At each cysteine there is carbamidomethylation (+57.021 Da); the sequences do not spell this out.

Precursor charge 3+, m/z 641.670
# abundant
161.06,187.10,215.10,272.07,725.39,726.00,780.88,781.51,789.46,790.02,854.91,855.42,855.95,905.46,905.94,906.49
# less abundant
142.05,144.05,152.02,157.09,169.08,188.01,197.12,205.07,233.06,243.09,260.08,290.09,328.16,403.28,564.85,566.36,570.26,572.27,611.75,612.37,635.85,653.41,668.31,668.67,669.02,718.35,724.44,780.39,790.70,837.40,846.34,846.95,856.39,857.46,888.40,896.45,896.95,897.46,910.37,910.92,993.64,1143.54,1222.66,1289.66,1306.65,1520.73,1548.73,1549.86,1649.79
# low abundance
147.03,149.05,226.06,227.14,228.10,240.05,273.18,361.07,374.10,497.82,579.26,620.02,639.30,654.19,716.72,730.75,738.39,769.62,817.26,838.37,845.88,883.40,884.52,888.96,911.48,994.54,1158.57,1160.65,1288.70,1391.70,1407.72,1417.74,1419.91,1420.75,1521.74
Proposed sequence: ITMQNLNDRLASYLE(me)K
Probability correct: 55%
Alternatives: ITMQNLNDRLASYLEK(me) (confidence 35%)
The site of the modification is ambiguous.
Protein's organism: Homo sapiens
Ion assignments (top candidate): [(147.03, "y1"), (187.10, "a2"), (197.12, "b2-H2O"), (215.10, "b2"), (272.07, "y2-H2O"), (290.09, "y2"), (328.16, "b3-H2O"), (403.28, "y3"), (566.36, "y4"), (611.75, "y10(2+)"), (653.41, "y5"), (668.31, "y11(2+)"), (724.44, "y6"), (725.39, "y12(2+)"), (780.39, "y13-H2O(2+)"), (789.46, "y13(2+)"), (837.40, "y7"), (846.34, "y14-H2O(2+) or y14-NH3(2+)"), (855.42, "y14(2+)"), (888.96, "b15(2+)"), (896.95, "y15-NH3(2+) or y15-H2O(2+)"), (905.94, "y15(2+)"), (993.64, "y8"), (994.54, "y8 M+1"), (1222.66, "y10"), (1520.73, "b13"), (1521.74, "b13 M+1")]

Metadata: Species of origin: Homo sapiens. Pilot clinical proteomics study testing whether proteins measured in residual ThinPrep cervical cytology samples (notably MCM3 and EVPL) can discriminate women with no lesion (NILM), ASC-US and low-grade lesion or worse (≥LSIL). These runs are the label-free DDA shotgun analyses of individual patient ThinPrep samples, measured in monthly batches on two Orbitrap instruments; targeted PRM was used for quantification. Experimental condition: material: cervical cytology cells (ThinPrep liquid-based sample); method: Orbitrap Fusion, DDA. Digestion enzyme: trypsin. Expect fragment mass errors of up to 0.5 m/z.